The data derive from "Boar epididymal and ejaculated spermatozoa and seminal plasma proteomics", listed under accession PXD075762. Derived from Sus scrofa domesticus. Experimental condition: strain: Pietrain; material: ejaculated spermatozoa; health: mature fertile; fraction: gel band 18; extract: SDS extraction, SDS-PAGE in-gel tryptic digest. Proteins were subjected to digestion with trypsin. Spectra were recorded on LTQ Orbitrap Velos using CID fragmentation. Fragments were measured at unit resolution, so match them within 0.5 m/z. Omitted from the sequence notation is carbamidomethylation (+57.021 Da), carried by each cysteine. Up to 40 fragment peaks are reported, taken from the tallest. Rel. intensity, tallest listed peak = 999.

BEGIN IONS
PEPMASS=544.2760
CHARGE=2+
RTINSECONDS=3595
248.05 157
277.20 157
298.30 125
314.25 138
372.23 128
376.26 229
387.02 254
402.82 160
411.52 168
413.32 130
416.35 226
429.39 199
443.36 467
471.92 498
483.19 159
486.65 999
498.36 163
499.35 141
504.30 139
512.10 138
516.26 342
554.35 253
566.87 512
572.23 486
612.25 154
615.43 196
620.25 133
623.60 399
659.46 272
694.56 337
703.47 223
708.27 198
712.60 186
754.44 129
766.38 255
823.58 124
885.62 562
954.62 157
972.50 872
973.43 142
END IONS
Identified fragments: 248.05: b2, 298.30: y3-H2O, 376.26: b3, 429.39: y4, 498.36: y5-H2O, 516.26: y5, 554.35: b5-H2O, 572.23: b5, 615.43: y6, 659.46: b6, 712.60: y7, 754.44: b7-H2O, 823.58: y8-NH3, 885.62: b8, 954.62: b9-H2O, 972.50: b9, 973.43: b9 iso1
Proposed peptide: CSQPVSILSP (near certain)
Modified residues: only the fixed ones
Elemental formula: C46H78N12O16S
Monoisotopic mass: 1086.5379 Da
Intensity explained: 43%
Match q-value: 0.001
Neutral mass: 1086.537 Da
Termini: one end was not made by the enzyme